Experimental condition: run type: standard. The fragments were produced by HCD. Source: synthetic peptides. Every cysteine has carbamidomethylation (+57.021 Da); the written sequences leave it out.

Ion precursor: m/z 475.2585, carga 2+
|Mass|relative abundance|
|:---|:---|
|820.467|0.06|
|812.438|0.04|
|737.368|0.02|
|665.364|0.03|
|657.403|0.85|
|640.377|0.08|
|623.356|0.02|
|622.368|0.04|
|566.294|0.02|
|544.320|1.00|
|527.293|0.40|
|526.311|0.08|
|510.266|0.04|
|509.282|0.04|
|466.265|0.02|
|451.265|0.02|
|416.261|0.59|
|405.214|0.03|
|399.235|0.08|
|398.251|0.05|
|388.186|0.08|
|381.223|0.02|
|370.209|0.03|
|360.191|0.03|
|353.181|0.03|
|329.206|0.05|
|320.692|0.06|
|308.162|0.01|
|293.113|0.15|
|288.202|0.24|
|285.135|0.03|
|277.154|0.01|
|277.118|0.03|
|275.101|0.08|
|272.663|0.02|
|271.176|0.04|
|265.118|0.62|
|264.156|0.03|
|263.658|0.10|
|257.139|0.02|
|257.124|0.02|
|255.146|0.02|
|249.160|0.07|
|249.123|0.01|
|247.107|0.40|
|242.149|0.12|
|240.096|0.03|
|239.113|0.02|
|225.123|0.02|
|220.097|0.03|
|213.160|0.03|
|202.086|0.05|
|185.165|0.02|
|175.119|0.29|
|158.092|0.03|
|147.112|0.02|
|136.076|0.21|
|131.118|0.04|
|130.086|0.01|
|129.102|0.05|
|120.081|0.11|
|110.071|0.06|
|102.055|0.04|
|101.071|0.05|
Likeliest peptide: EYLQQLR
Estimated confidence: 99%
Also possible: nothing close
Monoisotopic mass: 948.5029 Da
Precursor mass error: -0.5 ppm
Share of listed intensity explained: 78%
Bond coverage: 6 of 6
Order taken from the database: none
Peak identities:
175.12: y1+
288.20: y2+
416.26: y3+
544.32: y4+
272.66: y4++
657.40: y5+
329.21: y5++
820.47: y6+
293.11: b2+
158.09: y1-NH3+
271.18: y2-NH3+
398.25: y3-H2O+
399.24: y3-NH3+
526.31: y4-H2O+
527.29: y4-NH3+
640.38: y5-NH3+
320.69: y5-NH3++
275.10: b2-H2O+
388.19: b3-H2O+
102.06: a1+
265.12: a2+
242.15: internal LQ
249.16: internal YL-CO
257.12: internal QQ
277.15: internal YL
370.21: internal LQQ
405.21: internal YLQ
101.07: Imm-Q
136.08: Imm-Y